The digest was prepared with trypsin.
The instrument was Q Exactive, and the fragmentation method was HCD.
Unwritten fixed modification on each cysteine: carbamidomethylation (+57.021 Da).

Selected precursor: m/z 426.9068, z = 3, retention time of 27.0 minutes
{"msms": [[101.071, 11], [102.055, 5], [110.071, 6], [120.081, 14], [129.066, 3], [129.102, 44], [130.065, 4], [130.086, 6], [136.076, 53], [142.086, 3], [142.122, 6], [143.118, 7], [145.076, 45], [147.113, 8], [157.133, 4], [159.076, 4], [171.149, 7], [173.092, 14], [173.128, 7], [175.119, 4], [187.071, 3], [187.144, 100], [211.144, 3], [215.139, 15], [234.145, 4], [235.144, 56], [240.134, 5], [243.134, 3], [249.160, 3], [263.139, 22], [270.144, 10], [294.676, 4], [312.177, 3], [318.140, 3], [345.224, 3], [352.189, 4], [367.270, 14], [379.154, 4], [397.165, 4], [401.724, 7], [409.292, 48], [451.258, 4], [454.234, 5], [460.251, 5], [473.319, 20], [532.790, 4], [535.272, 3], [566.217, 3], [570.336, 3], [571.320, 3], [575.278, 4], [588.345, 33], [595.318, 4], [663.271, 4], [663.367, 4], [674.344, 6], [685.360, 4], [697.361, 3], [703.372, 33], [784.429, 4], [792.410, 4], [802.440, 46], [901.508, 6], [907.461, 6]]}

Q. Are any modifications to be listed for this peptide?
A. Yes, report deamidation on N7.

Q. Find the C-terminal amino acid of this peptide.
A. The residue is lysine (K).

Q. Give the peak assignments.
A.
y_1: 147.113
y_4: 473.319
y_5: 588.345
y_5²⁺: 294.676
y_6: 703.372
y_6²⁺: 352.189
y_7: 802.440
y_7²⁺: 401.724
y_8: 901.508
y_8²⁺: 451.258
y_9²⁺: 532.790
b_2: 215.139
y_1-H2O: 129.102
y_1-NH3: 130.086
y_5-NH3: 571.320
y_6-H2O: 685.360
y_7-H2O: 784.429
a_2: 187.144
internal YV-CO: 235.144
internal YV: 263.139
Imm-Y: 136.076

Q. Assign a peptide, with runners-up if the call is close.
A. TIYVVDN(deam)GLRK (high)